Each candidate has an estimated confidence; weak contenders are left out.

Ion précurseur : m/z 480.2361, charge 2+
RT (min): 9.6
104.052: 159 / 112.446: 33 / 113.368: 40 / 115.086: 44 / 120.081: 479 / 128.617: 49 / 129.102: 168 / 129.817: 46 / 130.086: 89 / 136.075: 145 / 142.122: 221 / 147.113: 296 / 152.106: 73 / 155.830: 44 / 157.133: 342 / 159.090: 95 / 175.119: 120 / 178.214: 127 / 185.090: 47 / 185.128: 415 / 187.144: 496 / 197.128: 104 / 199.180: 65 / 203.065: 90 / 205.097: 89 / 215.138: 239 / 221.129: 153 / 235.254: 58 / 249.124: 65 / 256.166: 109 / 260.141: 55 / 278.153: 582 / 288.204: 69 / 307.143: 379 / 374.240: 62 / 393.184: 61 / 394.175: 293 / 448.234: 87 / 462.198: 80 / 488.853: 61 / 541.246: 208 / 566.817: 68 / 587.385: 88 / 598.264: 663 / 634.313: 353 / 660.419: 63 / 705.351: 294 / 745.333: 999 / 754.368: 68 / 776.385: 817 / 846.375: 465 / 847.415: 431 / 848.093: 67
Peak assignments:
mz,ion
745.33,y6
598.26,y5
187.14,a2
120.08,imm(F)
846.38,y7
307.14,y2
147.11,y1
394.18,y3
215.14,b2
541.25,y4
129.10,y1-H2O
221.13,int TF-CO
197.13,b2-H2O
130.09,y1-NH3
205.10,int FG
249.12,int TF
Candidate peptides:
#1 ITFGFSC[Carbamidomethyl]K	99%
Theoretical neutral mass: 958.4582 Da; Error: -0.6 ppm; Intensity explained: 48%; Measured neutral mass: 958.458 Da; Residues whose order the peaks leave open: none
Probable co-eluting peptide: LAAAWC[Carbamidomethyl]LR, 2+, precursor 480.76. Ions: y1 175.12, b2 185.13, b3 256.17, y2 288.20, y3 448.23, y4 634.31, y5 705.35, y6 776.39

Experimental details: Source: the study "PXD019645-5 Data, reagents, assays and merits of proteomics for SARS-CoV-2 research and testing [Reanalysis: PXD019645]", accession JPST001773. Digestion enzyme: trypsin. The peptides were measured on Orbitrap Fusion Lumos.